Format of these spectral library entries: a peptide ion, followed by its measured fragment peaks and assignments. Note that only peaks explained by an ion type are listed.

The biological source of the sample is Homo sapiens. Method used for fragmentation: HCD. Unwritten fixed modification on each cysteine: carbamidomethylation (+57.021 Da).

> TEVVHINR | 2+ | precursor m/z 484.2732
(175.120, 7%) (y1)
(203.104, 37%) (a2)
(231.099, 100%) (b2)
(270.157, 20%) (y4^2)
(289.164, 15%) (y2)
(319.691, 18%) (y5^2)
(330.168, 56%) (b3)
(360.714, 4%) (y6-17^2)
(369.227, 58%) (y6^2)
(401.244, 3%) (a4)
(402.247, 29%) (y3)
(429.236, 6%) (b4)
(433.745, 4%) (y7^2)
(475.269, 15%) (prec-18^2)
(539.309, 93%) (y4)
(566.302, 7%) (b5)
(638.377, 64%) (y5)
(737.447, 52%) (y6)
P(correct): 99%

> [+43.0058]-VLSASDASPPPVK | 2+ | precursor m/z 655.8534
(115.087, 39%) (a1)
(129.102, 4%) (y1-18)
(130.086, 7%) (y1-17)
(131.081, 4%) (int(SA-28))
(143.081, 51%) (b1)
(147.113, 10%) (y1)
(159.076, 6%) (int(SA))
(169.133, 2%) (int(PV-28))
(173.128, 4%) (int(LS-28))
(183.113, 4%) (int(LS-18))
(185.092, 2%) (int(SP))
(195.113, 4%) (int(PP))
(197.128, 3%) (int(PV))
(201.123, 5%) (int(LS))
(256.165, 30%) (b2)
(274.103, 4%) (int(ASD))
(282.145, 3%) (int(SPP))
(325.187, 30%) (b3-18)
(343.197, 6%) (b3)
(343.234, 13%) (y3)
(361.135, 4%) (int(SASD))
(391.233, 13%) (int(PPPV))
(396.224, 12%) (b4-18)
(422.275, 4%) (y4-18)
(440.286, 42%) (y4)
(537.339, 100%) (y5)
(624.371, 17%) (y6)
(695.409, 11%) (y7)
(810.435, 12%) (y8)
(879.454, 3%) (y9-18)
(897.469, 31%) (y9)
(950.494, 2%) (y10-18)
(968.504, 17%) (y10)
(1037.525, 6%) (y11-18)
(1055.536, 32%) (y11)
(1168.619, 9%) (y12)
P(correct): 99%

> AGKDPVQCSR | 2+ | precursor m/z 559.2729
(129.066, 2%) (b2)
(169.133, 1%) (int(PV-28))
(175.119, 4%) (y1)
(186.123, 13%) (int(GK))
(197.129, 1%) (int(PV))
(226.118, 3%) (b5-18^2)
(239.150, 1%) (b3-18)
(244.129, 3%) (int(KD))
(257.160, 5%) (b3)
(262.150, 2%) (y2)
(301.150, 6%) (int(GKD))
(325.187, 3%) (int(PVQ))
(354.177, 6%) (b4-18)
(372.187, 26%) (b4)
(373.684, 7%) (y6^2)
(422.181, 4%) (y3)
(495.244, 3%) (y8^2)
(523.755, 5%) (y9^2)
(533.213, 2%) (y4-17)
(550.238, 9%) (y4)
(649.308, 5%) (y5)
(728.349, 2%) (y6-18)
(729.334, 4%) (y6-17)
(746.360, 100%) (y6)
(844.358, 1%) (y7-17)
(861.386, 25%) (y7)
(989.479, 1%) (y8)
(1046.498, 1%) (y9)
P(correct): 99%